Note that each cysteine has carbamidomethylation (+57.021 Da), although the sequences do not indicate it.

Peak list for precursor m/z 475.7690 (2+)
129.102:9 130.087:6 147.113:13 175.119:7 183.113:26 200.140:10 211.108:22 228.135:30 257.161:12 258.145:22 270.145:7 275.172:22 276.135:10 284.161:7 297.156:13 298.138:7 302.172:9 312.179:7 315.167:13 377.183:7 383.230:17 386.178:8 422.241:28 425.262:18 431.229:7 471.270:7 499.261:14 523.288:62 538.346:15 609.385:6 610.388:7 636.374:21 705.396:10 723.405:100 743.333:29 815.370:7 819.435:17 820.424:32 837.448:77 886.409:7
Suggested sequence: LNSLTFQK, probability 0.99
Molecular formula: C43H71N11O13 | Theoretical neutral mass: 949.5233 Da | Backbone bonds with an ion: 7 of 7 | Protein match: NTF2-related export protein (LOC113504384, A0A7E5WNZ1) | Organism: Trichoplusia ni | Measured neutral mass: 949.523 Da
Labelled peaks: y1-H2O (129.102), y1-NH3 (130.087), y1 (147.113), a2 (200.140), b2-NH3 (211.108), b2 (228.135), y2-H2O (257.161), y2-NH3 (258.145), y2 (275.172), int(FQ) (276.135), int(SLT-H2O) (284.161), b3-H2O (297.156), b3-NH3 (298.138), int(SLT) (302.172), b3 (315.167), int(TFQ) (377.183), y3 (422.241), y4 (523.288), y5 (636.374), y6-H2O (705.396), y6 (723.405), y7-H2O (819.435), y7-NH3 (820.424), y7 (837.448)

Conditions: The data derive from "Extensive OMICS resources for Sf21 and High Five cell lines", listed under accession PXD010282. The study covers Spodoptera frugiperda and Trichoplusia ni. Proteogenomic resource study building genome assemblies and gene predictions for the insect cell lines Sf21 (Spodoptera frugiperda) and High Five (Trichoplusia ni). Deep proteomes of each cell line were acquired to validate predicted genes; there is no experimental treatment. Sample conditions: strain: High Five; material: cells; extract: tryptic peptides, high pH reversed-phase prefractionated; method: MaxQuant Andromeda peak list, HCD FTMS. Enzyme: trypsin. Multiply charged fragments may be listed at their singly charged m/z, since the data were charge-deconvoluted.